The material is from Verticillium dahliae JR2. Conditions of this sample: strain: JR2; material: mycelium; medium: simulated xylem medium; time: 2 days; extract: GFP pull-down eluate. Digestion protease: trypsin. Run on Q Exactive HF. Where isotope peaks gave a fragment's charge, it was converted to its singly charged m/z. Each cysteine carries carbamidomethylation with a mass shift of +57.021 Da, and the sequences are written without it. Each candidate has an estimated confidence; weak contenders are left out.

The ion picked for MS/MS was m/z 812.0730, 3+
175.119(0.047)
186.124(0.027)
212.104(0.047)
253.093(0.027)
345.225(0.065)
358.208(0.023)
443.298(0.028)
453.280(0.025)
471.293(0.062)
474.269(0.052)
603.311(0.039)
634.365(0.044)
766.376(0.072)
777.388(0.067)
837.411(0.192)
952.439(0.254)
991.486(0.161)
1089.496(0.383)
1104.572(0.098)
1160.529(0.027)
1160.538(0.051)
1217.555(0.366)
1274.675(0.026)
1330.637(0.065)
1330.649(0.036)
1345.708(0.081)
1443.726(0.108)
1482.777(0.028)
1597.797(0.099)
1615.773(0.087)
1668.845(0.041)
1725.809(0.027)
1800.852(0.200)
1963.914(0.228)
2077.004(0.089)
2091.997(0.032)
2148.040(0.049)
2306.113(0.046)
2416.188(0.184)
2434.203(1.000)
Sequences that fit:
- KGTALYGQGDLLGAHDAYEEGLR, 99%
Monoisotopic mass: 2433.1925 Da | Mass error: +1.9 ppm | Intensity explained: 90% | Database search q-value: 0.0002 | Source protein: STI1 domain-containing protein (BJF96_g9530, A0A2J8DBF0) | Neutral mass: 2433.197 Da | Order not shown by the fragments: G7-Q8, G9-D10, G21-L22
What each peak is: 175.119 [y1]; 186.124 [b2]; 253.093 [int HD]; 345.225 [y3]; 358.208 [b4]; 443.298 [a5]; 453.280 [b5-H2O]; 471.293 [b5]; 474.269 [y4]; 603.311 [y5]; 766.376 [y6]; 837.411 [y7]; 952.439 [y8]; 991.486 [b10]; 1089.496 [y9]; 1104.572 [b11]; 1160.529 [y10]; 1217.555 [y11]; 1274.675 [b13]; 1330.637 [y12]; 1345.708 [b14]; 1443.726 [y13]; 1482.777 [b15]; 1597.797 [b16]; 1615.773 [y15]; 1668.845 [b17]; 1725.809 [y16-H2O]; 1800.852 [y17]; 1963.914 [y18]; 2077.004 [y19]; 2148.040 [y20]; 2306.113 [y22]; 2434.203 [prec]